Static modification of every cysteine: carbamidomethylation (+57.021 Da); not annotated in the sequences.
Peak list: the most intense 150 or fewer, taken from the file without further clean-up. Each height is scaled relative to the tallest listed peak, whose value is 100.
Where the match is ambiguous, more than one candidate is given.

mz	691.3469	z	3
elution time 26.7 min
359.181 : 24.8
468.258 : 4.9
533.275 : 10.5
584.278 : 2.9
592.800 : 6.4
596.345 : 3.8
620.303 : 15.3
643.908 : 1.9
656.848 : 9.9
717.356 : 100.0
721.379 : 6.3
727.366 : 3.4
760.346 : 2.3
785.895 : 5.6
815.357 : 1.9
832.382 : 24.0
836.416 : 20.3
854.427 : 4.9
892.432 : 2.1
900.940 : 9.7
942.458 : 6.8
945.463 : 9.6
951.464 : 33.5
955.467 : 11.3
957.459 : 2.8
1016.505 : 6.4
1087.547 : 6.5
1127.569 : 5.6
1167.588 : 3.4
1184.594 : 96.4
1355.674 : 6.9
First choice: AVTETEEKPAALDPSSEAAR - 99%
Calculated monoisotopic mass: 2071.0069 Da
Precursor mass error: +5.8 ppm
Cleavage: one end was not made by the enzyme
Ion assignments: 359.181 y7++; 533.275 y5; 592.800 y12++; 620.303 y6; 656.848 y13++; 717.356 y7; 721.379 y14++; 760.346 b7; 785.895 y15++; 815.357 y8-NH3; 832.382 y8; 836.416 y16++; 892.432 y17-NH3++; 900.940 y17++; 942.458 y18-H2O++; 945.463 y9; 951.464 y18++; 1016.505 y10; 1087.547 y11; 1127.569 b11; 1184.594 y12; 1355.674 b13

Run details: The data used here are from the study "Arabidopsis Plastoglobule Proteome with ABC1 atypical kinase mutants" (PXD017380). The specimen is from Arabidopsis thaliana. Sample details: strain: Col-0; time: 2.5 weeks growth; medium: soil, 16 hour photoperiod. Proteins were digested with trypsin. Analysis was carried out on Q Exactive.